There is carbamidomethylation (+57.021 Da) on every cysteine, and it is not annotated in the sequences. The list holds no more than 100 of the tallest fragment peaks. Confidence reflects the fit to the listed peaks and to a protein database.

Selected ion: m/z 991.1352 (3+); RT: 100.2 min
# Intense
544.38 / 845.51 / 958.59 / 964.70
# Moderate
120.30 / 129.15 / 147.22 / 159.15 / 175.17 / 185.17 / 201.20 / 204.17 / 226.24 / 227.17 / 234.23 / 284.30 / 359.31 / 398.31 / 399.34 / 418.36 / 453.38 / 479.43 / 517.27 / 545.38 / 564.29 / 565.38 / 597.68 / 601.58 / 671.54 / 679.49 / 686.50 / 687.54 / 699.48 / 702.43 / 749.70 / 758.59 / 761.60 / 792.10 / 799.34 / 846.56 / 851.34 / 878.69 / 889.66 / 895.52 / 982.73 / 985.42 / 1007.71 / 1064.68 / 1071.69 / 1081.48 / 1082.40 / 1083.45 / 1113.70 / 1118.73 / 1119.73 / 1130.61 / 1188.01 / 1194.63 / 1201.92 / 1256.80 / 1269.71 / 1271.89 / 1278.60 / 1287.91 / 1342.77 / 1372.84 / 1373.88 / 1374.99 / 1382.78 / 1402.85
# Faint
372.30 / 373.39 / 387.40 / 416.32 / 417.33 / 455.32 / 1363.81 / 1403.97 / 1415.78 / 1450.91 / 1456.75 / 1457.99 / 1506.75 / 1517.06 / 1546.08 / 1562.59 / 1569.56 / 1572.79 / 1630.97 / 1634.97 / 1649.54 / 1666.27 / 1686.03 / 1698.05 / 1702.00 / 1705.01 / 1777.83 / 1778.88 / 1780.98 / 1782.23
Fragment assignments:
* 147.22 = y1+
* 284.30 = y2+
* 544.38 = y4+
* 845.51 = y7+
* 958.59 = y8+
* 1071.69 = y9+
* 1287.91 = y11+
* 1402.85 = y12+
* 1630.97 = y14+
* 1777.83 = y15+
* 889.66 = y15++
* 895.52 = b8+
* 1081.48 = b9+
* 1194.63 = b10+
* 671.54 = b11++
* 1456.75 = b12+
* 1007.71 = b17++
* 129.15 = y1-H2O+
* 1269.71 = y11-H2O+
* 372.30 = b3-H2O+
* 758.59 = y6+ or y13++
* 985.42 = precursor-H2O+++
* 120.30 = immonium F
* 159.15 = immonium W
* 545.38 = y4+ iso1
* 846.56 = y7+ iso1
* 1082.40 = b9+ iso1
* 1403.97 = y12+ iso1
Sequence: KTCDGM[+15.9949]DAWIFDIDDTLLSTIPYHK
Est. probability: 99%
PTMs: oxidation on M6
Molecular formula: C132H199N31O43S2
Theoretical neutral mass: 2970.3779 Da
Precursor mass error: +2.0 ppm
Share of listed intensity explained: 40%
Cleavages seen: 13 of 24
Precursor neutral mass: 2970.384 Da
Order not shown by the fragments: K1-A8, D15-T16, S19-I21, P22-Y23

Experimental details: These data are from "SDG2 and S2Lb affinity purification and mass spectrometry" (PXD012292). Sample organism: Arabidopsis thaliana. The sample: material: seedlings; time: 10 days old. Digestion enzyme: trypsin. The measurements were made on Orbitrap Fusion. Fragment masses are of low resolution, good to about 0.5 m/z.